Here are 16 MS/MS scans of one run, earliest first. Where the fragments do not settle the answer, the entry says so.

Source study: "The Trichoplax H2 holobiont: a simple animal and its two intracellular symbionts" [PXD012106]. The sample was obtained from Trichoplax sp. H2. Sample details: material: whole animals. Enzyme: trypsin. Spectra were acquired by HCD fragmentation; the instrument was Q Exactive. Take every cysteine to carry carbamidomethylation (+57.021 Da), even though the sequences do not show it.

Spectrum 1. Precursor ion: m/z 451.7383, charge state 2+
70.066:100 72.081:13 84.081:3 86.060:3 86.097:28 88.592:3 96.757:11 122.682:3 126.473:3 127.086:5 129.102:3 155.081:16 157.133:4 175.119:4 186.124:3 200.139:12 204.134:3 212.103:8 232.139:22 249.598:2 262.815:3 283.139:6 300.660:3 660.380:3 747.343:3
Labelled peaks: nothing assigned
Candidate: not identified
Neutral mass: 901.462 Da

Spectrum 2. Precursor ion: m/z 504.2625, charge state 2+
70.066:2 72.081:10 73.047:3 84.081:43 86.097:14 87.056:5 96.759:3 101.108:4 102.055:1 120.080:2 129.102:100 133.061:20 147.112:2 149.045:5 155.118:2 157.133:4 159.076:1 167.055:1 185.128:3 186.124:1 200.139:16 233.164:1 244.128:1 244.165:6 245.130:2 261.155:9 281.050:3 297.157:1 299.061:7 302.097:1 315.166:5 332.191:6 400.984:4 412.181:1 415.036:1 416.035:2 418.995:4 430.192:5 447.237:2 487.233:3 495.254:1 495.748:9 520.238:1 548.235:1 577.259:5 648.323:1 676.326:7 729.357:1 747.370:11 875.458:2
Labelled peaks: nothing assigned
Candidate: unidentified
Neutral mass: 1006.510 Da

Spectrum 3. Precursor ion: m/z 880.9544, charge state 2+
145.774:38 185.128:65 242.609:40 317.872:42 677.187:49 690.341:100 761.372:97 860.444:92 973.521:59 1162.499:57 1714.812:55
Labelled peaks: nothing assigned
Candidate: no confident match
Neutral mass: 1759.894 Da

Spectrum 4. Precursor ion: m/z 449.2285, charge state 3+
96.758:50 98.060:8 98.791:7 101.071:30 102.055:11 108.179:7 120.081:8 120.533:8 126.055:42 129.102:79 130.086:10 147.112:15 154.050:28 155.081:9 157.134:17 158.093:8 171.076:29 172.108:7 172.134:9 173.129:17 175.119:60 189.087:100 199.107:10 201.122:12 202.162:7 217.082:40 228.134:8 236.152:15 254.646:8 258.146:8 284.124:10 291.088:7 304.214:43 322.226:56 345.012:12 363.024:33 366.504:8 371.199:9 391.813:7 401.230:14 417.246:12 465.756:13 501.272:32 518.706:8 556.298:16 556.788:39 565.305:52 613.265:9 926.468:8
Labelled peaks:
a2: 189.087
y1: 175.119
y9 2+: 565.305
b2: 217.082
y9-NH3 2+: 556.788
y8 2+: 501.272
Q immonium: 101.071
y9-H2O 2+: 556.298
y6 2+: 401.230
y7 2+: 465.756
y3: 417.246
E immonium: 102.055
y1-NH3: 158.093
Candidate: SEQAELRDIER (0.98)
Modified residues: none | Elemental formula: C54H92N18O22 | Monoisotopic mass: 1344.6634 Da | Error: +0.2 ppm | Intensity explained: 41% | Neutral mass: 1344.664 Da

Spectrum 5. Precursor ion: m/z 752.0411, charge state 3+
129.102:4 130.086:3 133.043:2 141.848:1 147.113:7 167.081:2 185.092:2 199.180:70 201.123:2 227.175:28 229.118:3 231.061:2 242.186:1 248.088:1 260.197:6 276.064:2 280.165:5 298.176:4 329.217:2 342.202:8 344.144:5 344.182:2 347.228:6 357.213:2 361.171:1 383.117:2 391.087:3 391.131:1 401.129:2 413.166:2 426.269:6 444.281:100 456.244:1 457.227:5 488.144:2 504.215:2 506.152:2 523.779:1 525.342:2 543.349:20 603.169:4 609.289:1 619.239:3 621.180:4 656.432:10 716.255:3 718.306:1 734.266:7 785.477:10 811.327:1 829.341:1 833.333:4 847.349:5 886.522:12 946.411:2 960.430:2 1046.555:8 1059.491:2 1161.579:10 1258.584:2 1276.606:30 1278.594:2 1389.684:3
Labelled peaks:
y1: 147.113
y3: 347.228
y1-H2O: 129.102
y12: 1389.684
y1-NH3: 130.086
y3-H2O: 329.217
Candidate: KDHNEIQNNEFDPVNLISK (0.40)
Neutral mass: 2253.101 Da
Probably co-isolated: ILDDCTEIVPSLK [z=2] - b2 227.175, y2 260.197, b3 342.202, y4 444.281, b4 457.227, y5 543.349, y6 656.432, b6 718.306, y7 785.477, b7 847.349, y8 886.522, b8 960.430, y9 1046.555, y10 1161.579, y11 1276.606

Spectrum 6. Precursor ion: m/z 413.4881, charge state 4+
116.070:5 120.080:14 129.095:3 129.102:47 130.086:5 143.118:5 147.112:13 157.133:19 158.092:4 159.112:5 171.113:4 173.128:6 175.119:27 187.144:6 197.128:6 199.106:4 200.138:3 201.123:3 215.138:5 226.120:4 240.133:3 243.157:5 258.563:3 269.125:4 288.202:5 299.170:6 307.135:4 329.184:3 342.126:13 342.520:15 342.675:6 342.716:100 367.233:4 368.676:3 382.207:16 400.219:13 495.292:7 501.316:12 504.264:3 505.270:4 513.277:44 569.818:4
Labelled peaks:
y5 2+: 342.716
y8 2+: 513.277
y1: 175.119
b4-H2O: 382.207
y8 3+: 342.520
b4: 400.219
int PED: 342.126
b5-H2O: 495.292
int TI-H2O: 197.128
b3: 299.170
int TI-CO: 187.144
int TI: 215.138
a2: 143.118
y9 2+: 569.818
y1-NH3: 158.092
int PQ: 226.120
b2: 171.113
Candidate: IGQTILPEDPQKRR (0.95)
Modified residues: none | Elemental formula: C71H123N23O22 | Monoisotopic mass: 1649.9213 Da | Error: +1.2 ppm | Intensity explained: 60% | Neutral mass: 1649.923 Da

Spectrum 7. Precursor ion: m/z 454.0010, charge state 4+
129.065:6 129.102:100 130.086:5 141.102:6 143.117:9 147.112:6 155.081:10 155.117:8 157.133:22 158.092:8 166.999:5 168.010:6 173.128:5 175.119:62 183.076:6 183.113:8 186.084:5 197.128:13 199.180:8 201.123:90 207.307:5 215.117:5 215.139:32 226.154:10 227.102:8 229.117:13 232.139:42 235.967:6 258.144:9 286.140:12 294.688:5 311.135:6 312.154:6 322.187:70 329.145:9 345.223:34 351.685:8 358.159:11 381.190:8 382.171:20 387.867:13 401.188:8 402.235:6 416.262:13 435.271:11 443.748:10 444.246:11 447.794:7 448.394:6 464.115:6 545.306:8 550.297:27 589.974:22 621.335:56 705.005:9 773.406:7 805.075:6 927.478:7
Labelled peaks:
a2: 201.123
y1: 175.119
y2: 232.139
y3: 345.223
y4: 416.262
b2: 229.117
b3: 358.159
int QEA: 329.145
y1-NH3: 158.092
y5: 545.306
int QEA-H2O: 311.135
y2-NH3: 215.117
Candidate: DLEIGKKNEIQEAIGR (0.90)
Modified residues: none | Elemental formula: C77H133N23O27 | Monoisotopic mass: 1811.9741 Da | Error: +0.4 ppm | Intensity explained: 32% | Neutral mass: 1811.975 Da

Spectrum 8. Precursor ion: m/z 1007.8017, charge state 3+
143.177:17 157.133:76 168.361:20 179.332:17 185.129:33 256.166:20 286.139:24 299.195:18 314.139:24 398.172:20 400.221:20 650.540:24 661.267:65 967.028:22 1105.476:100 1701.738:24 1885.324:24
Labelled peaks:
y21 2+: 1105.476
a2: 157.133
b2: 185.129
int DIG: 286.139
b3: 256.166
b5: 400.221
Candidate: AIASGLWIPNADEGRDDIGNHGTPNTSDQ (0.60)
Neutral mass: 3020.383 Da

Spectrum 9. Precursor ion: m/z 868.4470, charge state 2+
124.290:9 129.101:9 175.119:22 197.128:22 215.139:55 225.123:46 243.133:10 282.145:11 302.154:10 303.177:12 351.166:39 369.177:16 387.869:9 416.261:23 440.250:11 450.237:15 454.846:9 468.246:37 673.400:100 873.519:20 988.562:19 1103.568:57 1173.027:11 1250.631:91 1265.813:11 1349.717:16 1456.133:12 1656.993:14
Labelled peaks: nothing assigned
Candidate: no reliable match
Neutral mass: 1734.879 Da

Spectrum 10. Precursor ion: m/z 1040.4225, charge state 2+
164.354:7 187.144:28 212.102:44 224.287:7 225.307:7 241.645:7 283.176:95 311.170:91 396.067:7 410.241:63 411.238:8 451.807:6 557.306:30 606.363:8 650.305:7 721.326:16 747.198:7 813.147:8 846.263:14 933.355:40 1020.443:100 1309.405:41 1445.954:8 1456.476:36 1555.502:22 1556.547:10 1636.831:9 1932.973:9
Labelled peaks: nothing assigned
Candidate: unassigned
Neutral mass: 2078.830 Da

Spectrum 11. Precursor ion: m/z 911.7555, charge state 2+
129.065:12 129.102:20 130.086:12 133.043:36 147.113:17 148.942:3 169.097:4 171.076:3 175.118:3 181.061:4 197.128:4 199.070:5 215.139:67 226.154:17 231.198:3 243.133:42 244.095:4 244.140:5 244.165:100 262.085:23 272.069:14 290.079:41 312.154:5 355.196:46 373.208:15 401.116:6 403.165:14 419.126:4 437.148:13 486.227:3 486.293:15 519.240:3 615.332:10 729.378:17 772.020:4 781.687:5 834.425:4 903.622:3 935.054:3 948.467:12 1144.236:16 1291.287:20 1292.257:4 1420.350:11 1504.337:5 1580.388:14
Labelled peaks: nothing assigned
Candidate: no reliable match
Neutral mass: 1821.496 Da

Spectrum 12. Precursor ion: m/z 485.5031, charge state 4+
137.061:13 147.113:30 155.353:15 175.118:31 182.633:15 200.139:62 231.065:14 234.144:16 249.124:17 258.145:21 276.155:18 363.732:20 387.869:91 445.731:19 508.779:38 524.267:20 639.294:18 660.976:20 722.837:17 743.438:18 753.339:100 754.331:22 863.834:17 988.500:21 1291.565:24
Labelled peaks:
y7: 753.339
b9 2+: 508.779
y1: 147.113
y2-H2O: 258.145
y4: 524.267
y5: 639.294
y2: 276.155
Candidate: RKGVDVVFDAVGGDTFEK (0.90)
Modified residues: none | Elemental formula: C86H135N23O28 | Monoisotopic mass: 1937.9847 Da | Error: -0.7 ppm | Intensity explained: 35% | Neutral mass: 1937.983 Da

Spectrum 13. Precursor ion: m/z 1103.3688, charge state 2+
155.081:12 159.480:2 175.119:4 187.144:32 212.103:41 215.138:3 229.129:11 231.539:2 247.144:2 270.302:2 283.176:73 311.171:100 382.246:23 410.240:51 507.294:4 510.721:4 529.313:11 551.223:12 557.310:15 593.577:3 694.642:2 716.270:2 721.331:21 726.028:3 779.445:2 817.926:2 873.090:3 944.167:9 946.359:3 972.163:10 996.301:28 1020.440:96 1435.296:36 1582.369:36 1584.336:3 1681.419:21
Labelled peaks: nothing assigned
Candidate: not identified
Neutral mass: 2204.723 Da

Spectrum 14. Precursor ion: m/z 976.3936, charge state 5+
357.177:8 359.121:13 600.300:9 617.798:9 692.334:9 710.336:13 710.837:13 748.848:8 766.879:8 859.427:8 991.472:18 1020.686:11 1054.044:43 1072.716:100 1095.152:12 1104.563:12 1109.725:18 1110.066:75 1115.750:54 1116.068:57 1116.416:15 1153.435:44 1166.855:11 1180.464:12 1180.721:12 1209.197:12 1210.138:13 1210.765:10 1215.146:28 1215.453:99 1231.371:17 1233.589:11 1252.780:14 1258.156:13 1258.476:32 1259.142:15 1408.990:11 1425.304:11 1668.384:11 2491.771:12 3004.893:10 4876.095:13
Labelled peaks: nothing assigned
Candidate: not identified
Neutral mass: 4876.932 Da

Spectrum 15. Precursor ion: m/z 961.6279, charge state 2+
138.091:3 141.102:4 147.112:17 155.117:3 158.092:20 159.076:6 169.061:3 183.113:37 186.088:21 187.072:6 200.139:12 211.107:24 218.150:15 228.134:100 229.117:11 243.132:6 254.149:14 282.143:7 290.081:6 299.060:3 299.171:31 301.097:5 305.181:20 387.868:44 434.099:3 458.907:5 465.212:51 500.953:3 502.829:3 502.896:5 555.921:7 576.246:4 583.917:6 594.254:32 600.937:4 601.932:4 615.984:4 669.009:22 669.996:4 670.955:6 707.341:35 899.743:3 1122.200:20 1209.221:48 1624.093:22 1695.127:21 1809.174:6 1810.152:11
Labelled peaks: nothing assigned
Candidate: no reliable match
Neutral mass: 1921.241 Da

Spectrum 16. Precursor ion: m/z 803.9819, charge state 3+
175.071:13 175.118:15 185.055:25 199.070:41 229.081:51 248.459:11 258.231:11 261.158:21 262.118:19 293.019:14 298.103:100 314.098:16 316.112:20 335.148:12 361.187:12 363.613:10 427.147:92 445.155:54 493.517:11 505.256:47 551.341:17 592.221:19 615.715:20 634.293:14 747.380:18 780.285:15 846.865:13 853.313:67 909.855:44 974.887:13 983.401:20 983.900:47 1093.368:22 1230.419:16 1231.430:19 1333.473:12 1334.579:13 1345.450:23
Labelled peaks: nothing assigned
Candidate: unidentified
Neutral mass: 2408.924 Da